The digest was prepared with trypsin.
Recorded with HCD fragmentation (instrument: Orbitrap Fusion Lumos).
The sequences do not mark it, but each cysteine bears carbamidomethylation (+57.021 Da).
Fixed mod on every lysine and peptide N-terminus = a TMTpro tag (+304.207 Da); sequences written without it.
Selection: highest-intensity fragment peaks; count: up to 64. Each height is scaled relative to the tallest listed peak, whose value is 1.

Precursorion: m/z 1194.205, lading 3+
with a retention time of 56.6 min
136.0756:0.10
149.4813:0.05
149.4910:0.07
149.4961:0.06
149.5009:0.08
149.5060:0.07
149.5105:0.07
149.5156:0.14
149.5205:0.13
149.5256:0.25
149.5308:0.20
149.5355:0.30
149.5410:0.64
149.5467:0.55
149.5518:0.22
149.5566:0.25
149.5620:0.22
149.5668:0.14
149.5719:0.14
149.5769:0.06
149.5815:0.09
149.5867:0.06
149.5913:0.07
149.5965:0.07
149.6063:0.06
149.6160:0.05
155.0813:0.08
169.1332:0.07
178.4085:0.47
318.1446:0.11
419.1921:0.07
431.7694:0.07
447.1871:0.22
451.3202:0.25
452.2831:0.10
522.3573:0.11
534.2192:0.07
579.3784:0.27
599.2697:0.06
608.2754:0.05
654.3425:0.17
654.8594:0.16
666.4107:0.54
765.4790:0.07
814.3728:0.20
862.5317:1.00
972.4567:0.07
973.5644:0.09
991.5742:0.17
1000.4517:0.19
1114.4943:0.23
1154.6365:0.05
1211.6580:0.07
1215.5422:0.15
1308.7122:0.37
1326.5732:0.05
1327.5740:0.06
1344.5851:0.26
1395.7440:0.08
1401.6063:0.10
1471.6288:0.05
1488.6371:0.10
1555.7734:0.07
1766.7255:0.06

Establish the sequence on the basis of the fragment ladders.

From precursor m/z 1194.205 and charge 3+, the neutral mass comes to 3579.593 Da.

y ions read from the C-terminal end; the starting point is water plus a proton (19.018):
y1 451.3202: +432.3024 = K(+304.21)
y2 522.3573: +71.0371 = A
y3 579.3784: +57.0211 = G
y4 666.4107: +87.0323 = S
y5 765.4790: +99.0683 = V
y6 862.5317: +97.0527 = P
y7 991.5742: +129.0425 = E
y8 1154.6365: +163.0623 = Y
y9 1211.6580: +57.0215 = G
y10 1308.7122: +97.0542 = P
y11 1395.7440: +87.0318 = S
y12 1555.7734: +160.0294 = C(+57.02)
What remains between the final y ion and the whole peptide (MH+)? 2024.83 = an unread stretch

Starting from a proton (1.007), the b series reads from the N-terminus:
b1 452.2831: +451.2758 = F with the terminal +304.21
b3 654.3425: +202.0594 = a gap consistent with A + M, or D + S
b4 814.3728: +160.0303 = C(+57.02)
b5 1000.4517: +186.0789 = W
b6 1114.4943: +114.0426 = N
b7 1215.5422: +101.0479 = T
b8 1344.5851: +129.0429 = E
b9 1401.6063: +57.0212 = G
b10 1488.6371: +87.0308 = S
b12 1766.7255: +278.0884 = a gap consistent with D + Y, or M + M(+15.99)

From b 1766.7255, y 1555.7734 and the neutral mass: 259.11 = a gap consistent with C(+57.02) + V, or M + Q

That gives F{202.0594}CWNTEGS{278.0884}{259.11}CSPGYEPVSGAK; these steps do not settle the rest.

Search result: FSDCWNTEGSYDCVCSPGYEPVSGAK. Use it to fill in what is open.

SD accounts for the 202.0594 gap (calc. 202.059).
YD accounts for the 278.0884 gap (calc. 278.090).
C(cam)V accounts for the 259.11 gap (calc. 259.099).
Its calculated mass is 3579.588 Da, and the precursor gives 3579.593.

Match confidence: secure, 99%
Annotation:
136.0756: imm. Y
155.0813: int(PG)
318.1446: int(PGY)
431.7694: y_6++
447.1871: int(PGYE)
451.3202: y_1+
452.2831: b_1+
522.3573: y_2+
579.3784: y_3+
654.3425: b_3+
654.8594: y_10++
666.4107: y_4+
765.4790: y_5+
814.3728: b_4+
862.5317: y_6+
972.4567: a_5+
973.5644: y_7-H2O+
991.5742: y_7+
1000.4517: b_5+
1114.4943: b_6+
1154.6365: y_8+
1211.6580: y_9+
1215.5422: b_7+
1308.7122: y_10+
1326.5732: b_8-H2O+
1327.5740: b_8-H2O+ M+1
1344.5851: b_8+
1395.7440: y_11+
1401.6063: b_9+
1488.6371: b_10+
1555.7734: y_12+
1766.7255: b_12+